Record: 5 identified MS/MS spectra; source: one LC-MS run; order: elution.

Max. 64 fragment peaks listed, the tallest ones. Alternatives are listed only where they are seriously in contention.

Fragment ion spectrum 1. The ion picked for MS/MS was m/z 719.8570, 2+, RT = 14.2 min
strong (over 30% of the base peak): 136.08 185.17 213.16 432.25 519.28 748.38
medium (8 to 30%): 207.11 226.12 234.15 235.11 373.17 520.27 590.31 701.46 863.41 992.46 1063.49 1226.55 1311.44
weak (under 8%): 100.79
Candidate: VIYAEDGTASPTSK 0.99
Formula: C62H99N15O24; Bonds covered: 9 of 13; Source protein: Endonuclease (AFUA_2G08750, Q4X1U4); Protein positions: 257-270
Fragment annotation: 136.08 is imm. Y, 185.17 is a2, 207.11 is YA-CO internal, 213.16 is b2, 234.15 is y2, 235.11 is YA internal, 373.17 is SPTS internal, 432.25 is y4, 519.28 is y5, 590.31 is y6, 748.38 is y8, 863.41 is y9, 992.46 is y10, 1063.49 is y11, 1226.55 is y12

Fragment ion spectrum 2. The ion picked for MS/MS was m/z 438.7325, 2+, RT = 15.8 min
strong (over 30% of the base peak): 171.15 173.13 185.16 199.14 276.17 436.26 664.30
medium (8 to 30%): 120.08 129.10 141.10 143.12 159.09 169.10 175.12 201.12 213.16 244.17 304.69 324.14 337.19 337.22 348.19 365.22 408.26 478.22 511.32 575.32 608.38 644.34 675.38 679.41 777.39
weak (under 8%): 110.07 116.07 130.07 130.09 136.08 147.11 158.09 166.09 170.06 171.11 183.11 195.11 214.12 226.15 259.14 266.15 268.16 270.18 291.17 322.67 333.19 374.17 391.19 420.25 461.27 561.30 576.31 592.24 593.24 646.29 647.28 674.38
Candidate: VIWSDTR 0.95
Formula: C39H61N11O12; Bonds covered: 6 of 6
Fragment annotation: 158.09 is y1-NH3, 159.09 is imm. W, 175.12 is y1, 185.16 is a2, 213.16 is b2, 259.14 is y2-NH3, 276.17 is y2, 324.14 is y5-NH3++, 374.17 is y3-NH3, 391.19 is y3, 478.22 is y4, 646.29 is y5-H2O, 647.28 is y5-NH3, 664.30 is y5, 777.39 is y6

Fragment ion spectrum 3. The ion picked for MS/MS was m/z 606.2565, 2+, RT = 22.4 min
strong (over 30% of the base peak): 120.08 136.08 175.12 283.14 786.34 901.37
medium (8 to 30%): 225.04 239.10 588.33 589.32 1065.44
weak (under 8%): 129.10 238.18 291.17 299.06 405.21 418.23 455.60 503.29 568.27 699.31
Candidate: FYDSMYTER 0.95
Formula: C54H74N12O18S; Bonds covered: 6 of 8
Fragment annotation: 120.08 is imm. F, 136.08 is imm. Y, 175.12 is y1, 283.14 is a2, 405.21 is y3, 568.27 is y4, 699.31 is y5, 786.34 is y6, 901.37 is y7

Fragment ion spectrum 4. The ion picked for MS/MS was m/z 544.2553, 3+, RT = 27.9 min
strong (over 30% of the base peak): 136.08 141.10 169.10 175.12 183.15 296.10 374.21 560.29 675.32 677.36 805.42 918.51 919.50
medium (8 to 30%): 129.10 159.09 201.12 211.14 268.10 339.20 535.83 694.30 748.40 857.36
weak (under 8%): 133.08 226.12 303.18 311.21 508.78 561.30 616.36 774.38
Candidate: ASDKEYYVDWAQR 0.99
Formula: C73H103N19O24; Bonds covered: 7 of 12; Source protein: Glycosyl hydrolase, putative (AFUA_2G00680, Q4WIT8); Protein positions: 197-209
Fragment annotation: 136.08 is imm. Y, 159.09 is imm. W, 175.12 is y1, 303.18 is y2, 374.21 is y3, 560.29 is y4, 675.32 is y5, 694.30 is b6, 774.38 is y6, 857.36 is b7

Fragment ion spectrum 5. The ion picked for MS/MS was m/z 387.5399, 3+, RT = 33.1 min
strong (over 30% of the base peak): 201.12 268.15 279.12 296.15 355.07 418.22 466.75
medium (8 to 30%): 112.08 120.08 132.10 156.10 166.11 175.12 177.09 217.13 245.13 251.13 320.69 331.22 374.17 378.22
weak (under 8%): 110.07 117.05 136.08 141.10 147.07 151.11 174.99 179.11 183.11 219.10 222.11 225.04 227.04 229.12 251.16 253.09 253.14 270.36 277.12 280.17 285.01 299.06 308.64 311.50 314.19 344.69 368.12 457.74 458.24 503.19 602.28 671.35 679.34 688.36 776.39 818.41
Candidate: DIPFEIDRR 0.99
Formula: C51H81N15O16; Bonds covered: 6 of 8; Source protein: Alkaline phosphatase (AFUA_2G03110, Q4WI47); Protein positions: 300-308
Fragment annotation: 120.08 is imm. F, 166.11 is y2++, 175.12 is y1, 201.12 is a2, 217.13 is PF-CO internal, 229.12 is b2, 245.13 is PF internal, 277.12 is FE internal, 280.17 is y4++, 311.50 is y7+++, 314.19 is y2-NH3, 331.22 is y2, 344.69 is y5++, 374.17 is PFE internal, 418.22 is y6++, 457.74 is y7-H2O++, 458.24 is y7-NH3++, 466.75 is y7++, 602.28 is b5, 671.35 is y5-NH3, 818.41 is y6-NH3

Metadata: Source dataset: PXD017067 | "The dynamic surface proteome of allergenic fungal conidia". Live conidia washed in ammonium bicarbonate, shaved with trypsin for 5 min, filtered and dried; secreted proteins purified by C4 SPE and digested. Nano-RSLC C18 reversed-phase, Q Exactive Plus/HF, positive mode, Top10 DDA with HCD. Protease for the digest: trypsin.